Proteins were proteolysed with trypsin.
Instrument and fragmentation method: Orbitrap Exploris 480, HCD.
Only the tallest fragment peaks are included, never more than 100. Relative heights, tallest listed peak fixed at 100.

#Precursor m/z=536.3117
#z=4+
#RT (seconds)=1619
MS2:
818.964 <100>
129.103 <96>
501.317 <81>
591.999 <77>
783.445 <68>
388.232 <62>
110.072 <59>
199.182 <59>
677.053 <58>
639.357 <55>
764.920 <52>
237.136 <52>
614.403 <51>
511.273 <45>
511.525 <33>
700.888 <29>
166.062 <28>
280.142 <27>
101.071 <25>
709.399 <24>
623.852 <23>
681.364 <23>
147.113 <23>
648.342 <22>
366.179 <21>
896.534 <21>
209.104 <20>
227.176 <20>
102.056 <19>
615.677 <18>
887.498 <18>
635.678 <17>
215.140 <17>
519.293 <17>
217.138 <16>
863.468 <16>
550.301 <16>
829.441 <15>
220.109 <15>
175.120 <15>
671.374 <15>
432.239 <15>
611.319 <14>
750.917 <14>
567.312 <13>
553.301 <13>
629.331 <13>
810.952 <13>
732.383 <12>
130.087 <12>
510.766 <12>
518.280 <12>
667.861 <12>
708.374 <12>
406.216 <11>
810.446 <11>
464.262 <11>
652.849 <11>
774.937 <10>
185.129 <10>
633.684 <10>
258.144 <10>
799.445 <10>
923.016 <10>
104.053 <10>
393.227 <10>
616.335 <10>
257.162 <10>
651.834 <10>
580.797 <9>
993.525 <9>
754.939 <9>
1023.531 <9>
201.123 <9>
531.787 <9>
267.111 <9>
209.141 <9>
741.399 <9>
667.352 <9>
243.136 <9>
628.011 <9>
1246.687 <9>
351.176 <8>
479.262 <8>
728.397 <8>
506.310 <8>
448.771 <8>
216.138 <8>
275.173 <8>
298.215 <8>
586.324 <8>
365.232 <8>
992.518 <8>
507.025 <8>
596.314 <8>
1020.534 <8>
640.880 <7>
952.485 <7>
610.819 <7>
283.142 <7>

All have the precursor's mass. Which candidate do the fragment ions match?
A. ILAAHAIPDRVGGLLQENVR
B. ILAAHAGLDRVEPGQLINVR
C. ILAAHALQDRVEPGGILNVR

B, sequence ILAAHAGLDRVEPGQLINVR. b and y ions that find a matching peak: 13 for A, 23 for B and 16 for C.

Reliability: near certain
Annotation: immonium Q 101.071 | immonium E 102.056 | immonium H 110.072 | y1 175.120 | internal LA 185.129 | a2 199.182 | internal AH 209.104 | b2 227.176 | y2-NH3 257.162 | internal AAH 280.142 | internal PGQ 283.142 | b3 298.215 | y3 388.232 | internal LAAH 393.227 | y8++ 448.771 | y4 501.317 | b5 506.310 | y16+++ 591.999 | y5 614.403 | y17+++ 615.677 | b12++ 623.852 | y18+++ 639.357 | y11++ 640.880 | y19+++ 677.053 | b14++ 700.888 | y13++ 754.939 | b15++ 764.920 | y14-NH3++ 774.937 | y14++ 783.445 | y15-NH3++ 810.446 | y15-NH3++ isotope 810.952 | y15++ 818.964 | y16++ 887.498 | y8 896.534 | y17++ 923.016 | b12 1246.687
Likely co-fragmented peptide: VHELAKELDIESKELMQK (4+, m/z 535.79): y1 147.113 | b2 237.136 | y2 275.173 | b3 366.179 | y3 406.216 | b4 479.262 | b5 550.301 | y5 648.342 | y7 863.468 | y8 992.518